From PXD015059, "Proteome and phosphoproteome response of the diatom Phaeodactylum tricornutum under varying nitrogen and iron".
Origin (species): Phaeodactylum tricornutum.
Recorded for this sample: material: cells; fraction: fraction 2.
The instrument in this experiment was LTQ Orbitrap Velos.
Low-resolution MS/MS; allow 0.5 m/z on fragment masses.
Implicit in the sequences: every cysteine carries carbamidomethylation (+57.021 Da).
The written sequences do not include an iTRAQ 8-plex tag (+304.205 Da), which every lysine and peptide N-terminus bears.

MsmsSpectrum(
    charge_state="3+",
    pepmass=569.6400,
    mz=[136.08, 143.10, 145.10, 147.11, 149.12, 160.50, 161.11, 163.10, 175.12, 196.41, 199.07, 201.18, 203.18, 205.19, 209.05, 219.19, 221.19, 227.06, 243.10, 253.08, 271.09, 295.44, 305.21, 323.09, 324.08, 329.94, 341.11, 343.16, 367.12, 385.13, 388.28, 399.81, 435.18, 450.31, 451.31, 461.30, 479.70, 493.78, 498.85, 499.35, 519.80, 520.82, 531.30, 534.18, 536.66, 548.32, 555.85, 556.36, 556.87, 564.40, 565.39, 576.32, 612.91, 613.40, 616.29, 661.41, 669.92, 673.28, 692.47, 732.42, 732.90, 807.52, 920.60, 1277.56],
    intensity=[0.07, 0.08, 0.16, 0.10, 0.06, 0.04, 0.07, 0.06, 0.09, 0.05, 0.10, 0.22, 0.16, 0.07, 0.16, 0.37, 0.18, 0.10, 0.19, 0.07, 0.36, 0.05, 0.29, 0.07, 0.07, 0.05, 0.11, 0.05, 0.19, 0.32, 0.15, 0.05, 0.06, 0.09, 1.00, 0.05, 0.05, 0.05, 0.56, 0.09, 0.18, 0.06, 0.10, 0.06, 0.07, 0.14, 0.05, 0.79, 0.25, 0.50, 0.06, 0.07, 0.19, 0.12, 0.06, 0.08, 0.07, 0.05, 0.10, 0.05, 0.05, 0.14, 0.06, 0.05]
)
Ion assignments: 136.08: imm(Y), 145.10: y2++, 175.12: y1, 271.09: y2-NH3, 435.18: y3, 498.85: y5++, 548.32: b1, 564.40: y4, 565.39: y4 M+1
Best candidate: Y[+79.9663]YKEFLR
Match confidence: highly likely
Other candidates: YY[+79.9663]KEFLR - less likely
The site of the modification is ambiguous.
PTMs: phosphorylation on Y1 | Theoretical neutral mass: 1705.9054 Da | Matched intensity: 21% | Backbone bonds with an ion: 6 of 6 | Measured neutral mass: 1705.898 Da | Stretches of unproven order: none